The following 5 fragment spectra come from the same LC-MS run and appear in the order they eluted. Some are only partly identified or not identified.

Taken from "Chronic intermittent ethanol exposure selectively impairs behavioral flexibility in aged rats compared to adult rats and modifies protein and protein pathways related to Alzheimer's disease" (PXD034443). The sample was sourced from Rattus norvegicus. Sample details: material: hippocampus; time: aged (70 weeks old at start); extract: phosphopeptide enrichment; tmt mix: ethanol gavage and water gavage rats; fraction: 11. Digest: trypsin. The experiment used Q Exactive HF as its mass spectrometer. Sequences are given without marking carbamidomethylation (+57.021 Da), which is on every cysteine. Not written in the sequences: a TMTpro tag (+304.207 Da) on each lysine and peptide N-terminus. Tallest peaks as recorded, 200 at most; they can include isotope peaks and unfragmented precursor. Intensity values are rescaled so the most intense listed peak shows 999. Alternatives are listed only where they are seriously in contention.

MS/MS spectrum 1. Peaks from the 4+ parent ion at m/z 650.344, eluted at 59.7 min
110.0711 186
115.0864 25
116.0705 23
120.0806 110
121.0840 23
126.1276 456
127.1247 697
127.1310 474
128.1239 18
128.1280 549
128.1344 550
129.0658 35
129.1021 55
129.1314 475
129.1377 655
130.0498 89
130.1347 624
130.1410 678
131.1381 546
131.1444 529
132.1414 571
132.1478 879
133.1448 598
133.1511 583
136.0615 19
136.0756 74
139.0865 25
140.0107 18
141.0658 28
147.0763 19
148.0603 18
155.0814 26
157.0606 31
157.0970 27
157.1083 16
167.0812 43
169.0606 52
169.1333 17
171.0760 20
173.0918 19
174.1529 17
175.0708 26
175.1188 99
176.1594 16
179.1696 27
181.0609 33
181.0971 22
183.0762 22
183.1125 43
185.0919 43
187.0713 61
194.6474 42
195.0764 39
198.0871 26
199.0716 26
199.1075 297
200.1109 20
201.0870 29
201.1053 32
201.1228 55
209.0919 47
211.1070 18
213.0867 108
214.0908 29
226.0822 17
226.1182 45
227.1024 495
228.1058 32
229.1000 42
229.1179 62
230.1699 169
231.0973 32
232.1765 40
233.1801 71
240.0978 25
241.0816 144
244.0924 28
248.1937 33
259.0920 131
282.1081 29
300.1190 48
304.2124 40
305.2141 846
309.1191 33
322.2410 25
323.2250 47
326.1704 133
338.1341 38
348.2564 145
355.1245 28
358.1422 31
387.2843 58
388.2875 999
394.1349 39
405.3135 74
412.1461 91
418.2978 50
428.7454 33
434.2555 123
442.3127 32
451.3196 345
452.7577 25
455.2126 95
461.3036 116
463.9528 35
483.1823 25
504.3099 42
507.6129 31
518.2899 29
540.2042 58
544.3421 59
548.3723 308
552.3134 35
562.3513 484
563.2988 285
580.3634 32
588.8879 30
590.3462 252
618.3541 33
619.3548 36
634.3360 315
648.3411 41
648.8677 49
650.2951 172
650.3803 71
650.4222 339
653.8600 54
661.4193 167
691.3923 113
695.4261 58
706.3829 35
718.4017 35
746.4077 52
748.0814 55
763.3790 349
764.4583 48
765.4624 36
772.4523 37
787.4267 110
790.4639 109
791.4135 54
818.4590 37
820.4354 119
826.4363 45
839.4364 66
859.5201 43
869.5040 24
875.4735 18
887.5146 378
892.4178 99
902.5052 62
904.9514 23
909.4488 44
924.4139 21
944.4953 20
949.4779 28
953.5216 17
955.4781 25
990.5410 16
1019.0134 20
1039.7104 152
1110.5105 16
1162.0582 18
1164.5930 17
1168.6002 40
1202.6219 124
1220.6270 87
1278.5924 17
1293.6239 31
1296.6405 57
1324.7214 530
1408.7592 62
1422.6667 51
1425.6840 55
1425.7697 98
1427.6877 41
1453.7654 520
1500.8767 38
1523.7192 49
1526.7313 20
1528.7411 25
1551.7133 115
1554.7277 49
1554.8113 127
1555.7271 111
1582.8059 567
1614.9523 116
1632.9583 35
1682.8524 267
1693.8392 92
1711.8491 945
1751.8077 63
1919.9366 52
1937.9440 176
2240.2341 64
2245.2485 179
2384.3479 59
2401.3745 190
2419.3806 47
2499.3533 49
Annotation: 126.1276 [reporter ion] | 127.1247 [reporter ion] | 127.1310 [reporter ion] | 128.1239 [reporter ion] | 128.1280 [reporter ion] | 128.1344 [reporter ion] | 129.1314 [reporter ion] | 129.1377 [reporter ion] | 130.1347 [reporter ion] | 130.1410 [reporter ion] | 131.1381 [reporter ion] | 131.1444 [reporter ion] | 132.1414 [reporter ion] | 132.1478 [reporter ion] | 133.1448 [reporter ion] | 133.1511 [reporter ion] | 305.2141 [cleaved tag] | 326.1704 [int PEV] | 434.2555 [b1] | 451.3196 [y1] | 455.2126 [int EPEV] | 544.3421 [y2-H2O] | 562.3513 [y2] | 563.2988 [b2] | 634.3360 [b3] | 653.8600 [b6-H2O^2+] | 661.4193 [y3] | 691.3923 [int EEK] | 763.3790 [b4] | 772.4523 [y4-H2O] | 790.4639 [y4] | 820.4354 [int EEKE] | 869.5040 [y5-H2O] | 887.5146 [y5] | 892.4178 [b5] | 904.9514 [b10^2+] | 1019.0134 [b12^2+] | 1324.7214 [b6] | 1425.7697 [a7] | 1453.7654 [b7] | 1554.8113 [a8] | 1582.8059 [b8] | 1693.8392 [b9-H2O] | 1711.8491 [b9] | 1919.9366 [b11-H2O] | 1937.9440 [b11]
Proposed peptide: EEAEEKEEEPEVE(-h2o)K
Estimated confidence: probable
Intensity explained: 61%

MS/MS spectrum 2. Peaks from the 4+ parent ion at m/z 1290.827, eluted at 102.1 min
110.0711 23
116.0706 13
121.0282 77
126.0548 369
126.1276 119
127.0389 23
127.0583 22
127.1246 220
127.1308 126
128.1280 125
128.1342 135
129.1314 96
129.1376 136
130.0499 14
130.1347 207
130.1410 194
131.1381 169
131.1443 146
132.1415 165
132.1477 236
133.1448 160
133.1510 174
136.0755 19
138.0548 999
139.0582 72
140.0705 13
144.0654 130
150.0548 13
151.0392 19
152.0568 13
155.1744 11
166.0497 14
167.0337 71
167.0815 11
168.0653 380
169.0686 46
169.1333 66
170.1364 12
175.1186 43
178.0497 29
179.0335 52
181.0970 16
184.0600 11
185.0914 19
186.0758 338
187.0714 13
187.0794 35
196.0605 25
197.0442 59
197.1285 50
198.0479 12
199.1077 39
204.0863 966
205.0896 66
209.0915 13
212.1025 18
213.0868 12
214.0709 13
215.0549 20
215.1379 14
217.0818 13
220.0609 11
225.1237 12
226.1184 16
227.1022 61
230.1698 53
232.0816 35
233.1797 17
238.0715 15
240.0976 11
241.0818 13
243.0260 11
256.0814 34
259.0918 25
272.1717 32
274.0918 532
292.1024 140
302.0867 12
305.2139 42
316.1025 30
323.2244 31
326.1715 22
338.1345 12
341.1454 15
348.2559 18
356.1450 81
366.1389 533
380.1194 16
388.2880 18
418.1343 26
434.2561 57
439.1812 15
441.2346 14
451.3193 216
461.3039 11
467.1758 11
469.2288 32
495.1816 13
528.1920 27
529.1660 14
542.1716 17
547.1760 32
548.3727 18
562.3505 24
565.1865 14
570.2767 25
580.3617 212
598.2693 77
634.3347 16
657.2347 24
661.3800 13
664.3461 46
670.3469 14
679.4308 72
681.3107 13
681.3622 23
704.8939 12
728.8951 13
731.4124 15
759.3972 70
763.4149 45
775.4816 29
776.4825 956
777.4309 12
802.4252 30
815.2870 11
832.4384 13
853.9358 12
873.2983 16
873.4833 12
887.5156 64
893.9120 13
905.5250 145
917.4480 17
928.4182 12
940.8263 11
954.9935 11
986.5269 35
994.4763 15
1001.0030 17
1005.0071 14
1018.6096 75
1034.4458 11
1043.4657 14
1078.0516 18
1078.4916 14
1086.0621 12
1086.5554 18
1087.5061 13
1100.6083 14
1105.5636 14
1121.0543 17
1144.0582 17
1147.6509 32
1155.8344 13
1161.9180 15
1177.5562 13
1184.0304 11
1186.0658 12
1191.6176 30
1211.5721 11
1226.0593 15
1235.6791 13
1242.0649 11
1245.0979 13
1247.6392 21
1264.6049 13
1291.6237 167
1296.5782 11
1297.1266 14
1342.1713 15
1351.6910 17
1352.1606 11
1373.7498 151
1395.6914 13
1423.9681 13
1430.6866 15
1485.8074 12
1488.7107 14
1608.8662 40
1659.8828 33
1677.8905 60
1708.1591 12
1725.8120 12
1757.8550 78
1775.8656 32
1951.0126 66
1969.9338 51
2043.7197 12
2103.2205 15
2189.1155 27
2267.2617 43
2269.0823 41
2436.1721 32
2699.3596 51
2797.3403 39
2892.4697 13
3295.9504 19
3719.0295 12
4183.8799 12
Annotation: 126.1276 [reporter ion] | 127.1246 [reporter ion] | 127.1308 [reporter ion] | 128.1280 [reporter ion] | 128.1342 [reporter ion] | 129.1314 [reporter ion] | 129.1376 [reporter ion] | 130.1347 [reporter ion] | 130.1410 [reporter ion] | 131.1381 [reporter ion] | 131.1443 [reporter ion] | 132.1415 [reporter ion] | 132.1477 [reporter ion] | 133.1448 [reporter ion] | 133.1510 [reporter ion] | 305.2139 [cleaved tag] | 326.1715 [int EPV] | 338.1345 [int PEE-H2O] | 356.1450 [int PEE] | 434.2561 [b1] | 451.3193 [y1] | 469.2288 [int PEEL] | 562.3505 [y2-H2O] | 580.3617 [y2] | 598.2693 [int PEELE] | 661.3800 [b7-H2O^2+] | 664.3461 [b3] | 679.4308 [y3] | 704.8939 [b8-H3PO4^2+] | 728.8951 [y10-H3PO4^2+] | 763.4149 [b4] | 776.4825 [y4] | 832.4384 [b5-H2O] | 887.5156 [y5-H2O] | 905.5250 [y5] | 928.4182 [b11-H2O^2+] | 994.4763 [b13-H3PO4^2+] | 1018.6096 [y6] | 1043.4657 [b13^2+] | 1087.5061 [b15-H3PO4^2+] | 1144.0582 [b16-H3PO4^2+] | 1147.6509 [y7] | 1184.0304 [b16-H2O^2+] | 1245.0979 [b18-H3PO4^2+] | 1373.7498 [y9] | 1608.8662 [b10-H3PO4] | 1775.8656 [b11-H3PO4]
Proposed peptide: ETEVSKGS(ph)AES(ph)PDEGITTTEGEGECEQT(ph)PEELEPVEK
Estimated confidence: unlikely
Lower-ranked matches: ETEVS(ph)KGSAES(ph)PDEGITTTEGEGECEQT(ph)PEELEPVEK, unlikely; ETEVSKGS(ph)AES(ph)PDEGITTT(ph)EGEGECEQTPEELEPVEK, unlikely; ETEVSKGS(ph)AES(ph)PDEGIT(ph)TTEGEGECEQTPEELEPVEK, unlikely
The peaks do not settle the modification site.

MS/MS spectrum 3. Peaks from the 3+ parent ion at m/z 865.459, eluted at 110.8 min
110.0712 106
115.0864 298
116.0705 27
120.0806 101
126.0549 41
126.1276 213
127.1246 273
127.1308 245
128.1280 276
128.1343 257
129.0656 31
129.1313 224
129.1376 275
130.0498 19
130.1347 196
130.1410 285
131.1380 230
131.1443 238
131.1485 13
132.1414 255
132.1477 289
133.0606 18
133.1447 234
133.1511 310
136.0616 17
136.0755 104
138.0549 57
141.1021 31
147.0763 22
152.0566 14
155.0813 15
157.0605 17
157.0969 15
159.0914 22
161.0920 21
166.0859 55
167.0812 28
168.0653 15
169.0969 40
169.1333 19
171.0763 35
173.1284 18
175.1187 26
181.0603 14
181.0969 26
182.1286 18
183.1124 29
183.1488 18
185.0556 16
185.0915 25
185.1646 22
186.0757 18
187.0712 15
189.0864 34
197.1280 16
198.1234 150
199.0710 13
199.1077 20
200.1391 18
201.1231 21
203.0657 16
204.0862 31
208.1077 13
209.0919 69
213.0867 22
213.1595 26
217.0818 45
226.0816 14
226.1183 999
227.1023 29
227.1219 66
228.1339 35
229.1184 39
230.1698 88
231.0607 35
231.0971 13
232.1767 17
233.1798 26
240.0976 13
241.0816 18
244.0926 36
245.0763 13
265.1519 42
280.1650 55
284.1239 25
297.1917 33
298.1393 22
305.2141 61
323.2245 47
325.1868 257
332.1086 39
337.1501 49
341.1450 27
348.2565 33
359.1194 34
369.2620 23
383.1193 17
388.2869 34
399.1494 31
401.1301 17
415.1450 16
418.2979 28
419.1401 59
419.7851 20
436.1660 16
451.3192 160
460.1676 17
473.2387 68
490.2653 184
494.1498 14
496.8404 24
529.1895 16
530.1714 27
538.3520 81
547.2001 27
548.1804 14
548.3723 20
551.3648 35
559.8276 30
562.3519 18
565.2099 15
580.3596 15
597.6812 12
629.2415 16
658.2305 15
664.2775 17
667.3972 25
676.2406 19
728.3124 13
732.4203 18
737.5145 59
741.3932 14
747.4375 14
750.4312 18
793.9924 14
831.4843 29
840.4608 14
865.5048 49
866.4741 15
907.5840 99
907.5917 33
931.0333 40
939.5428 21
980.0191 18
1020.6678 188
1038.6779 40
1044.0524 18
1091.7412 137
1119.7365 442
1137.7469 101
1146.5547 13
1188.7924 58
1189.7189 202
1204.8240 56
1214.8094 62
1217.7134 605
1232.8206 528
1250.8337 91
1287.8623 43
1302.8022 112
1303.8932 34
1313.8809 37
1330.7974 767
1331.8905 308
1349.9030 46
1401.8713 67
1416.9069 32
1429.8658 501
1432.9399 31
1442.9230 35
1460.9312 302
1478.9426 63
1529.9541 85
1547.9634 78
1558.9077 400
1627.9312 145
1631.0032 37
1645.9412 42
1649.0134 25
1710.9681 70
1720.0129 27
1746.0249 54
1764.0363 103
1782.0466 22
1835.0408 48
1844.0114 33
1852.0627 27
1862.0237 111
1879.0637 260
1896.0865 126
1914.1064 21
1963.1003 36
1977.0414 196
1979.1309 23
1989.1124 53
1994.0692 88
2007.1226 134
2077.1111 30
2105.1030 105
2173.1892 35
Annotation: 120.0806 [F immonium] | 126.1276 [reporter ion] | 127.1246 [reporter ion] | 127.1308 [reporter ion] | 128.1280 [reporter ion] | 128.1343 [reporter ion] | 129.1313 [reporter ion] | 129.1376 [reporter ion] | 130.1347 [reporter ion] | 130.1410 [reporter ion] | 131.1380 [reporter ion] | 131.1443 [reporter ion] | 131.1485 [reporter ion] | 132.1414 [reporter ion] | 132.1477 [reporter ion] | 133.1447 [reporter ion] | 133.1511 [reporter ion] | 161.0920 [int ST-CO] | 166.0859 [y1] | 171.0763 [int ST-H2O] | 185.1646 [int LV-CO] | 189.0864 [int ST] | 198.1234 [int QP-CO] | 199.0710 [int ES-H2O] | 200.1391 [int QV-CO] | 201.1231 [int VE-CO] | 203.0657 [int DD-CO] | 213.1595 [int LV] | 217.0818 [int ES] | 226.1183 [int QP] | 227.1219 [int QP 13C] | 228.1339 [int QV] | 229.1184 [int VE] | 231.0607 [int DD] | 244.0926 [int DQ] | 265.1519 [y2] | 305.2141 [cleaved tag] | 325.1868 [int PQV] | 332.1086 [int TDD] | 341.1450 [int DQP] | 359.1194 [int DDQ] | 369.2620 [b1^2+] | 419.1401 [int STDD] | 419.7851 [b2^2+] | 460.1676 [int TDDQ] | 473.2387 [y4-NH3] | 490.2653 [y4] | 559.8276 [b4^2+] | 737.5145 [b1] | 907.5840 [b3-H3PO4] | 980.0191 [b12-H2O^2+] | 1020.6678 [b4-H3PO4] | 1044.0524 [b13-H2O^2+] | 1119.7365 [b5-H3PO4] | 1189.7189 [a5] | 1217.7134 [b5] | 1232.8206 [b6-H3PO4] | 1302.8022 [a6] | 1330.7974 [b6] | 1331.8905 [b7-H3PO4] | 1401.8713 [a7] | 1429.8658 [b7] | 1460.9312 [b8-H3PO4] | 1547.9634 [b9-H3PO4] | 1558.9077 [b8] | 1627.9312 [b9-H2O] | 1645.9412 [b9] | 1649.0134 [b10-H3PO4] | 1764.0363 [b11-H3PO4] | 1844.0114 [b11-H2O] | 1862.0237 [b11] | 1879.0637 [b12-H3PO4] | 1977.0414 [b12] | 2007.1226 [b13-H3PO4] | 2077.1111 [a13] | 2105.1030 [b13]
Proposed peptide: KTS(ph)LVIVESTDDQPQVF
Estimated confidence: likely
Lower-ranked matches: KT(ph)SLVIVESTDDQPQVF, unlikely
The peaks do not settle the modification site.

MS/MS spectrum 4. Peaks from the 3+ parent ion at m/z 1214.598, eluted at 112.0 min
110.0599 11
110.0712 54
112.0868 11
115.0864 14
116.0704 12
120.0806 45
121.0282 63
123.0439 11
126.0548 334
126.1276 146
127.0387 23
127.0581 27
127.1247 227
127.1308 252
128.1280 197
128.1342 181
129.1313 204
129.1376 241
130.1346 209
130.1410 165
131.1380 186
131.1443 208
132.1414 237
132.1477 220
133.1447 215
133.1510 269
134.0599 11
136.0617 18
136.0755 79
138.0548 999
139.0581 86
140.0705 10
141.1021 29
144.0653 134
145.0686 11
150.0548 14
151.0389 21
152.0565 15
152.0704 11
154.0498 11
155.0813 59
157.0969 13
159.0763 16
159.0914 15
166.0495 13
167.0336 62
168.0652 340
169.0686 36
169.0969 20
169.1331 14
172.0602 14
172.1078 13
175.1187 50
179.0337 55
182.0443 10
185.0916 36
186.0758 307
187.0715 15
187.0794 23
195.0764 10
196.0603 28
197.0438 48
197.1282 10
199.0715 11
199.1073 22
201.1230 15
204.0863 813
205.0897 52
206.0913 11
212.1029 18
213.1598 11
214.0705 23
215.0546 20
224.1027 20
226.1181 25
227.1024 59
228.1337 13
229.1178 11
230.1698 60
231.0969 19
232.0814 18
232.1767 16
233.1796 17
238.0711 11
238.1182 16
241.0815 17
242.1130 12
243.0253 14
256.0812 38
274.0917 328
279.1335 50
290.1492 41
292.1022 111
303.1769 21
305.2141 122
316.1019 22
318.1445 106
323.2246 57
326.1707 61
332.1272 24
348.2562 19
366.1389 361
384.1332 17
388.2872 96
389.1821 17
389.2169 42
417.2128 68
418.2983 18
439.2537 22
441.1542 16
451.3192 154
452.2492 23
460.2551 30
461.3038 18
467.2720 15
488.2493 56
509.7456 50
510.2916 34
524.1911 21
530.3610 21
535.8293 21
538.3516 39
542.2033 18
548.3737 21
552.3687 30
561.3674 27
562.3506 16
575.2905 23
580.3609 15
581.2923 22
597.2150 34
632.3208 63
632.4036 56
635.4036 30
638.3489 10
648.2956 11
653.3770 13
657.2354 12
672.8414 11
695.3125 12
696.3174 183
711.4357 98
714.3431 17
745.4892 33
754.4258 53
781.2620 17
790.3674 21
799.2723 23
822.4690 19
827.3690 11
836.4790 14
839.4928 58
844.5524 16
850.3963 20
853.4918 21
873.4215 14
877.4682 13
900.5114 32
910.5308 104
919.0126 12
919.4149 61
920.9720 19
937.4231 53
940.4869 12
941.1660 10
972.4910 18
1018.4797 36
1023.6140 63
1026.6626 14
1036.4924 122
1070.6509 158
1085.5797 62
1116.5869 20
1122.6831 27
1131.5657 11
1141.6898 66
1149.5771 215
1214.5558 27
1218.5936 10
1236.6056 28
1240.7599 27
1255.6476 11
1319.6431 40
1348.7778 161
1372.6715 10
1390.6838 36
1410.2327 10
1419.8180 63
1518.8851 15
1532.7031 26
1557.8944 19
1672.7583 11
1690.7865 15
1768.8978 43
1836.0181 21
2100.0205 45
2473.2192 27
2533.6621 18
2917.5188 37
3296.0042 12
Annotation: 126.1276 [reporter ion] | 127.1247 [reporter ion] | 127.1308 [reporter ion] | 128.1280 [reporter ion] | 128.1342 [reporter ion] | 129.1313 [reporter ion] | 129.1376 [reporter ion] | 130.1346 [reporter ion] | 130.1410 [reporter ion] | 131.1380 [reporter ion] | 131.1443 [reporter ion] | 132.1414 [reporter ion] | 132.1477 [reporter ion] | 133.1447 [reporter ion] | 133.1510 [reporter ion] | 136.0755 [Y immonium] | 279.1335 [y2] | 305.2141 [cleaved tag] | 452.2492 [b1] | 581.2923 [b2] | 632.3208 [b3-CH4SO] | 696.3174 [b3] | 711.4357 [y3] | 822.4690 [y4-NH3] | 839.4928 [y4] | 850.3963 [b5] | 873.4215 [b6-CH4SO] | 910.5308 [y5] | 919.4149 [b6-H2O] | 937.4231 [b6] | 972.4910 [b7-CH4SO] | 1018.4797 [b7-H2O] | 1023.6140 [y6] | 1036.4924 [b7] | 1085.5797 [b8-CH4SO] | 1122.6831 [y7] | 1131.5657 [b8-H2O] | 1149.5771 [b8] | 1218.5936 [b9-H2O] | 1236.6056 [b9] | 1319.6431 [b10-H2O] | 1348.7778 [y9] | 1390.6838 [b11-H2O] | 1419.8180 [y10] | 1518.8851 [y11] | 1836.0181 [y14]
Proposed peptide: M(ox)EDPGSVLSTACGT(ph)PGYVAPEVLAQKPY
Estimated confidence: likely
Lower-ranked matches: M(ox)EDPGSVLST(ph)ACGTPGYVAPEVLAQKPY, unlikely
The peaks do not settle the modification site.

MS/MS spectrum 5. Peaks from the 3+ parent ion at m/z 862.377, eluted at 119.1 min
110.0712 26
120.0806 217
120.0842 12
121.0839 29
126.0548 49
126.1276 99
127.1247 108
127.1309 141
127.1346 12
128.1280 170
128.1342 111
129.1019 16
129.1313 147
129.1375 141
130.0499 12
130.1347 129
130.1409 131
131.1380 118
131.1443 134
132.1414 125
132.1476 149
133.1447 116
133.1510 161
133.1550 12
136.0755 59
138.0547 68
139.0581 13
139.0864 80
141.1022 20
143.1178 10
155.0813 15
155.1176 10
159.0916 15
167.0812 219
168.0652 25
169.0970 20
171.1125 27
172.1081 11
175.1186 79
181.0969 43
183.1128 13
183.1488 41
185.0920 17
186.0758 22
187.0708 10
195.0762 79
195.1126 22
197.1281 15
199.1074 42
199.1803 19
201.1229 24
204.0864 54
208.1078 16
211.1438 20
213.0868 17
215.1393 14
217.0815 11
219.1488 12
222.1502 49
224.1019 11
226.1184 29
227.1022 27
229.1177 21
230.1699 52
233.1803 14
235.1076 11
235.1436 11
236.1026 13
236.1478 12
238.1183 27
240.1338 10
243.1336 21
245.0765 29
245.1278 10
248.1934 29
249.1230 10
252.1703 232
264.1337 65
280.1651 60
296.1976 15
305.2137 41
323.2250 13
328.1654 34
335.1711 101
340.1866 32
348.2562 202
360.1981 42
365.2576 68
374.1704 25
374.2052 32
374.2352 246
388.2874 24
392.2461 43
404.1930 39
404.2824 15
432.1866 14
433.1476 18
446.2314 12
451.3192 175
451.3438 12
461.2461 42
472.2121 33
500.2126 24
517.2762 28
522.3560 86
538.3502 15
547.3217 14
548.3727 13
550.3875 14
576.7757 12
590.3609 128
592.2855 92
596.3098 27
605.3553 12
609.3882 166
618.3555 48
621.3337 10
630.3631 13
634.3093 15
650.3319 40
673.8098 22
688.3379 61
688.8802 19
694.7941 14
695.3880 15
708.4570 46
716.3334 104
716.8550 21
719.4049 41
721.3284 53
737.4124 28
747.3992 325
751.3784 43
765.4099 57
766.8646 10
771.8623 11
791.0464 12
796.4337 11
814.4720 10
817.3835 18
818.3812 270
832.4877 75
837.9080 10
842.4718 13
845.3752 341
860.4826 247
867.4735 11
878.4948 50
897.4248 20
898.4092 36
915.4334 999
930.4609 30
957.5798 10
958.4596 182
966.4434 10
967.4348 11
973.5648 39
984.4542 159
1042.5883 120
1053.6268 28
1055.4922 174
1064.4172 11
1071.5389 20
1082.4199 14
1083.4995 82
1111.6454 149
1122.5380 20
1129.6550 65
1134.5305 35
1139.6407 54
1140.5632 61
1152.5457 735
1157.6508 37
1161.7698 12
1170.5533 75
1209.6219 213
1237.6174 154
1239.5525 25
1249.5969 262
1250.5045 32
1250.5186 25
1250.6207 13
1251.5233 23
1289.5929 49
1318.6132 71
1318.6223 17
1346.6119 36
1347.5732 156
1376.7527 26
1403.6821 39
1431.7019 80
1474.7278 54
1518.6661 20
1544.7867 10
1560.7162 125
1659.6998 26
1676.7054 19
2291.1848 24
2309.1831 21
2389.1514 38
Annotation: 120.0806 [F immonium] | 121.0839 [F immonium 13C] | 126.1276 [reporter ion] | 127.1247 [reporter ion] | 127.1309 [reporter ion] | 127.1346 [reporter ion] | 128.1280 [reporter ion] | 128.1342 [reporter ion] | 129.1313 [reporter ion] | 129.1375 [reporter ion] | 130.1347 [reporter ion] | 130.1409 [reporter ion] | 131.1380 [reporter ion] | 131.1443 [reporter ion] | 132.1414 [reporter ion] | 132.1476 [reporter ion] | 133.1447 [reporter ion] | 133.1510 [reporter ion] | 133.1550 [reporter ion] | 141.1022 [int PA-CO] | 169.0970 [int PA] | 175.1186 [y1] | 195.1126 [int PP] | 199.1074 [int PE-CO] | 215.1393 [int EI-CO] | 227.1022 [int PE] | 243.1336 [int EI] | 245.1278 [int PF] | 305.2137 [cleaved tag] | 360.1981 [y3] | 374.1704 [int PFE] | 433.1476 [int S(ph)PPA] | 461.2461 [y4] | 472.2121 [b1] | 576.7757 [y11-H3PO4^2+] | 592.2855 [y5] | 618.3555 [b3-H3PO4] | 688.3379 [a3] | 716.3334 [b3] | 721.3284 [y6] | 747.3992 [b4-H3PO4] | 817.3835 [a4] | 818.3812 [y7] | 845.3752 [b4] | 860.4826 [b5-H3PO4] | 897.4248 [y8-H2O] | 898.4092 [y8-NH3] | 915.4334 [y8] | 930.4609 [a5] | 958.4596 [b5] | 973.5648 [b6-H3PO4] | 984.4542 [y9-H3PO4] | 1055.4922 [y10-H3PO4] | 1064.4172 [y9-H2O] | 1071.5389 [b6] | 1140.5632 [b7-H3PO4] | 1152.5457 [y11-H3PO4] | 1237.6174 [b8-H3PO4] | 1249.5969 [y12-H3PO4] | 1250.5186 [y11] | 1251.5233 [y11 13C] | 1347.5732 [y12]
Proposed peptide: S(ph)PFEIIS(ph)PPAS(ph)PPEMTGQR
Estimated confidence: confident
Intensity explained: 57%